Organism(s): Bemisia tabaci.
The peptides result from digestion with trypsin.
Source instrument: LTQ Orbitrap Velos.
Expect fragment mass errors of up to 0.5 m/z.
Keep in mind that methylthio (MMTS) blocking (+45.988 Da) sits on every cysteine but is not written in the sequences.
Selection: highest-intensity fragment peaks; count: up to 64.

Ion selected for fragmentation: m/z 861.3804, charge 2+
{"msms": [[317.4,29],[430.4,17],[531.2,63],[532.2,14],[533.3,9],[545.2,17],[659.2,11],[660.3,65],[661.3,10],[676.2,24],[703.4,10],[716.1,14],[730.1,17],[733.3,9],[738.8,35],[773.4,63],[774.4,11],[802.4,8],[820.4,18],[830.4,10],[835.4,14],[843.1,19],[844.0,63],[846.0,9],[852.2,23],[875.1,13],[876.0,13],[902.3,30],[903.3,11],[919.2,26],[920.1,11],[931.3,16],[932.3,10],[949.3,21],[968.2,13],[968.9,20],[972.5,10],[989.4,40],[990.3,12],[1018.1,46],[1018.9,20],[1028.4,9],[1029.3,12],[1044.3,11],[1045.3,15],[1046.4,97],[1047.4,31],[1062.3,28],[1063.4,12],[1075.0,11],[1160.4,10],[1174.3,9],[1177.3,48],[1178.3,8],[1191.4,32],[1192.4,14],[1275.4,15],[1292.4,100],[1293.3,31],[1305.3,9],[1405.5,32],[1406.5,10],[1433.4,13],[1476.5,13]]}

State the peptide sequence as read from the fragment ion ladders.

From precursor m/z 861.3804 and charge 2+, the neutral mass comes to 1720.746 Da.

Reading the y ions from the C-terminus, with water plus a proton (19.018) as the start:
y 531.2: +512.2 = an open gap
y 660.3: +129.1 = E
y 773.4: +113.1 = L/I
y 902.3: +128.9 = E
y 989.4: +87.1 = S
y 1046.4: +57.0 = G
y 1177.3: +130.9 = M
y 1292.4: +115.1 = D
y 1405.5: +113.1 = L/I
y 1476.5: +71.0 = A
Last y -> MH+ (whole peptide): 245.3 = a gap that fits M + N (order open)

The b-ion series, read from the N-terminus, with a start of 1.007 (one proton):
b 545.2: +544.2 = an open gap
b 676.2: +131.0 = M
b 733.3: +57.1 = G
b 820.4: +87.1 = S
b 949.3: +128.9 = E
b 1062.3: +113.0 = L/I
b 1191.4: +129.1 = E
b 1305.3: +113.9 = N
b 1433.4: +128.1 = K/Q
From: last b ion; to: whole peptide (MH+ - H2O); difference: 270.3 = a gap that fits N + R (order open)

That gives [gap 245.3]ALDMGSELEN(K/Q)[gap 270.3]; these steps do not settle the rest. Each L may be isoleucine.

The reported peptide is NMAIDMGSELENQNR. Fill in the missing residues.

Gap 245.3 -> NM (245.083)
Gap 270.3 -> NR (270.144)
Total: 1720.751 Da calculated, 1720.746 Da from the precursor.

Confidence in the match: firm, 99%
Ion assignments: 531.2 y4+; 660.3 y5+; 773.4 y6+; 902.3 y7+; 989.4 y8+; 1046.4 y9+; 1177.3 y10+; 1292.4 y11+; 1405.5 y12+; 703.4 y12++; 1476.5 y13+; 738.8 y13++; 545.2 b5+; 676.2 b6+; 733.3 b7+; 820.4 b8+; 949.3 b9+; 1062.3 b10+; 1191.4 b11+; 1305.3 b12+; 1433.4 b13+; 1028.4 y9-H2O+; 1029.3 y9-NH3+; 1160.4 y10-NH3+; 1275.4 y11-NH3+; 659.2 b6-NH3+; 716.1 b7-NH3+; 802.4 b8-H2O+; 931.3 b9-H2O+; 1044.3 b10-H2O+; 1045.3 b10-NH3+; 1174.3 b11-NH3+; 852.2 precursor-H2O++; 532.2 y4+ 13C; 661.3 y5+ 13C; 774.4 y6+ 13C; 903.3 y7+ 13C; 932.3 b9-H2O+ 13C; 990.3 y8+ 13C; 1047.4 y9+ 13C; 1063.4 b10+ 13C; 1178.3 y10+ 13C; 1192.4 b11+ 13C; 1293.3 y11+ 13C; 1406.5 y12+ 13C